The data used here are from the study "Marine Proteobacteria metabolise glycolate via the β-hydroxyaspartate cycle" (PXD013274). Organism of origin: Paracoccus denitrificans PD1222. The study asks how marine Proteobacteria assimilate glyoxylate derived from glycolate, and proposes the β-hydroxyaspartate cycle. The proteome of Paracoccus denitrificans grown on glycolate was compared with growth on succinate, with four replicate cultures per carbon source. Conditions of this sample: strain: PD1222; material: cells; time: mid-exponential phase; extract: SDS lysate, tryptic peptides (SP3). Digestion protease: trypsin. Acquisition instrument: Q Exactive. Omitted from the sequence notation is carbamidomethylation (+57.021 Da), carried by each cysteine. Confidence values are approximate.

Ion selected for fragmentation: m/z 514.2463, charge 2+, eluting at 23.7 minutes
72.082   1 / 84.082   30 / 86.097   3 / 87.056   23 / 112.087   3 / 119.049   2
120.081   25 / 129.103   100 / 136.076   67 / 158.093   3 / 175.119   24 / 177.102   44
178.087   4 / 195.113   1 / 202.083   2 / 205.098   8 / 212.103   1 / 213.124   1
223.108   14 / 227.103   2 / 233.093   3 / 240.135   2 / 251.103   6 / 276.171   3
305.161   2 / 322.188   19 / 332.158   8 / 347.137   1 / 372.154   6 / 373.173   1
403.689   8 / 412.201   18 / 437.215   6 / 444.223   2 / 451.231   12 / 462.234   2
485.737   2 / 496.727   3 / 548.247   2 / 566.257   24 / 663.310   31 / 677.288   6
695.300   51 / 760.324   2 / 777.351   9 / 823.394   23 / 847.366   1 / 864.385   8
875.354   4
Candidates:
1. GFKEDEFR: 99%
Molecular formula: C46H66N12O15 | Calculated mass: 1026.4771 Da | Error: +1.0 ppm | Share of listed intensity explained: 52% | Bonds covered: 7 of 7 | Measured neutral mass: 1026.478 Da | Order not fixed by the main ion series: none
Fragment ions: imm K-NH3 at 84.082; imm R-NH3 at 112.087; imm F at 120.081; y1-NH3 at 158.093; y1 at 175.119; a2 at 177.102; b2 at 205.098; b4-NH3++ at 223.108; int FK at 276.171; y2-NH3 at 305.161; y2 at 322.188; int KED at 373.173; y6-NH3++ at 403.689; y6++ at 412.201; b4-H2O at 444.223; y3 at 451.231; b4 at 462.234; y7++ at 485.737; y4-H2O at 548.247; y4 at 566.257; y5-H2O at 677.288; y5 at 695.300; y6 at 823.394